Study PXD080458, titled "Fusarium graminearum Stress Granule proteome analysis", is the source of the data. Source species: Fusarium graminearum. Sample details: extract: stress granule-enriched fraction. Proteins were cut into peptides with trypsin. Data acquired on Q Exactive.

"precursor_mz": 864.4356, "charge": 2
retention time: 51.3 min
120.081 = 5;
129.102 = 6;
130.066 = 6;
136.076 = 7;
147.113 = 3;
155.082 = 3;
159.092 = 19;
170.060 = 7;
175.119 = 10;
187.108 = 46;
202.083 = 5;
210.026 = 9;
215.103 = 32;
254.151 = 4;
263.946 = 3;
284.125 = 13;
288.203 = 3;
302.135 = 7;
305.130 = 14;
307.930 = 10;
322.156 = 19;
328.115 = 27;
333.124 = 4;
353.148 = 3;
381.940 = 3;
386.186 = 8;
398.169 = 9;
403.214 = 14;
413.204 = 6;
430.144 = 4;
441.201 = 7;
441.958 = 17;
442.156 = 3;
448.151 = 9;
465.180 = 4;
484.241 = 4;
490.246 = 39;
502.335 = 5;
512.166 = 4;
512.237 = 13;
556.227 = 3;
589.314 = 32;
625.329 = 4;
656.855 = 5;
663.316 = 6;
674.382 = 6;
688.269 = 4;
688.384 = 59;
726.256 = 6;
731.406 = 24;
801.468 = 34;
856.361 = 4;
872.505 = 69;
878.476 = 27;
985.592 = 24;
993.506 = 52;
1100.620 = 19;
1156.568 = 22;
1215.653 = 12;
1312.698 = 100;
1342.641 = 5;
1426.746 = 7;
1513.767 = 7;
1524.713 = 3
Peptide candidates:
1. DVSNPDDIAIVVSPMR 0.99
Modifications: none | Calculated mass: 1726.8560 Da | Intensity explained: 65% | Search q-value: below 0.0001 | Order not fixed by the main ion series: D1-V2, P14-M15
Annotated peaks:
* 175.12 = y1
* 187.11 = a2
* 202.08 = internal SN
* 215.10 = b2
* 284.13 = b3-H2O
* 302.14 = b3
* 328.12 = internal PDD
* 386.19 = y3-NH3
* 398.17 = b4-H2O
* 403.21 = y3
* 441.20 = internal PDDI
* 442.16 = internal NPDD
* 490.25 = y4
* 512.24 = internal PDDIA
* 589.31 = y5
* 656.86 = y12(2+)
* 688.38 = y6
* 726.26 = b7-NH3
* 801.47 = y7
* 856.36 = b8
* 872.51 = y8
* 985.59 = y9
* 1100.62 = y10
* 1215.65 = y11
* 1312.70 = y12
* 1426.75 = y13
* 1513.77 = y14